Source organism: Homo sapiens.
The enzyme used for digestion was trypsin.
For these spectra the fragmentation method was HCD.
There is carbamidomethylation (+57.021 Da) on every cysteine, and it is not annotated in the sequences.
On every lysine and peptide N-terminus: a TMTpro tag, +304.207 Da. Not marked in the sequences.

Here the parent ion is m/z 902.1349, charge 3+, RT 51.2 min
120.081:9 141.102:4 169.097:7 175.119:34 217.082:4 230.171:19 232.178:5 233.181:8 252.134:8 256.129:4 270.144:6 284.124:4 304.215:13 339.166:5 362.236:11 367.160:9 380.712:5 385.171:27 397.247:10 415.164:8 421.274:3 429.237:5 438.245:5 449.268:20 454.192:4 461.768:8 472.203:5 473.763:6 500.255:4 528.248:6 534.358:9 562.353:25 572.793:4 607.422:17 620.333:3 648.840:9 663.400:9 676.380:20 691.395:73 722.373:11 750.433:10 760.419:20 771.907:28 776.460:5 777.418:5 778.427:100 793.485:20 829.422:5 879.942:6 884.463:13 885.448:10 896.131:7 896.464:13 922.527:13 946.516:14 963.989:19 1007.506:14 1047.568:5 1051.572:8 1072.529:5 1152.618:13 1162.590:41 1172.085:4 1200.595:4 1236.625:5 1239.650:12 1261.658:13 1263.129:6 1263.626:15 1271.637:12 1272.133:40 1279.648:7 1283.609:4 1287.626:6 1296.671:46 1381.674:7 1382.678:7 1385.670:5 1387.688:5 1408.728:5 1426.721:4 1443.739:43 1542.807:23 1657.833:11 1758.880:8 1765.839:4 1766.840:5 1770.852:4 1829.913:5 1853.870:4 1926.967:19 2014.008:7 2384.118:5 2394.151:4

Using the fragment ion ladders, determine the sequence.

The 3+ precursor at m/z 902.1349 corresponds to a neutral mass of 2703.383 Da.

y series, read from the C-terminus, starting from water plus a proton (19.018):
y1 175.119: +156.101 = R
y2 607.422: +432.303 = K(+304.21)
y? 793.485: +186.063 = a gap, perhaps W, or A + D, or E + G
y? 922.527: +129.042 = E
y? 1051.572: +129.045 = E
y? 1152.618: +101.046 = T
y? 1239.650: +87.032 = S
y? 1296.671: +57.021 = G
y? 1443.739: +147.068 = F
y? 1542.807: +99.068 = V
y? 1657.833: +115.026 = D
y? 1758.880: +101.047 = T
y? 1829.913: +71.033 = A
y? 1926.967: +97.054 = P
y? 2014.008: +87.041 = S
The gap from the last y ion to the whole peptide (MH+) is 690.38, which corresponds to an unread stretch

With a proton (1.007) as the starting point, the b ladder from the N-terminus reads:
b1 362.236: +361.229 = G with the terminal +304.21
b2 449.268: +87.032 = S
b3 562.353: +113.085 = L/I
b4 691.395: +129.042 = E
b5 778.427: +87.032 = S
b7 946.516: +168.089 = a gap, perhaps A + P
b8 1047.568: +101.052 = T
b9 1162.590: +115.022 = D
b10 1261.658: +99.068 = V
b11 1408.728: +147.070 = F

The steps fix GSLESPATDVFGSTEE<gap 186.063>KR, where a mass stands for residues that they leave open. Read L as L or I.

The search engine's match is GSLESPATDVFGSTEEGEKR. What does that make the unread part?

The gap of 186.063 is GE, calculated 186.064.
Total: 2703.385 Da calculated, 2703.383 Da from the precursor.

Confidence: 99%
Labelled peaks: 120.081 imm F, 141.102 int. PA-CO, 169.097 int. PA, 175.119 y(1), 217.082 int. ES, 252.134 int. PAT-H2O, 256.129 int. SPA, 270.144 int. PAT, 304.215 y(2)++, 362.236 b(1), 385.171 int. ESPA, 397.247 y(4)++, 421.274 a(2), 449.268 b(2), 461.768 y(5)++, 534.358 a(3), 562.353 b(3), 607.422 y(2), 620.333 y(8)++, 648.840 y(9)++, 663.400 a(4), 691.395 b(4), 722.373 y(10)++, 750.433 a(5), 760.419 b(5)-H2O, 771.907 y(11)++, 776.460 y(4)-NH3, 778.427 b(5), 793.485 y(4), 829.422 y(12)++, 879.942 y(13)++, 896.131 p-H2O+++, 896.464 p-NH3+++, 922.527 y(5), 946.516 b(7), 963.989 y(15)++, 1007.506 y(16)++, 1047.568 b(8), 1051.572 y(6), 1152.618 y(7), 1162.590 b(9), 1172.085 y(19)++, 1239.650 y(8), 1261.658 b(10), 1279.648 y(9)-NH3, 1296.671 y(9), 1408.728 b(11), 1426.721 y(10)-NH3, 1443.739 y(10), 1542.807 y(11), 1657.833 y(12), 1758.880 y(13), 1829.913 y(14), 1926.967 y(15), 2014.008 y(16)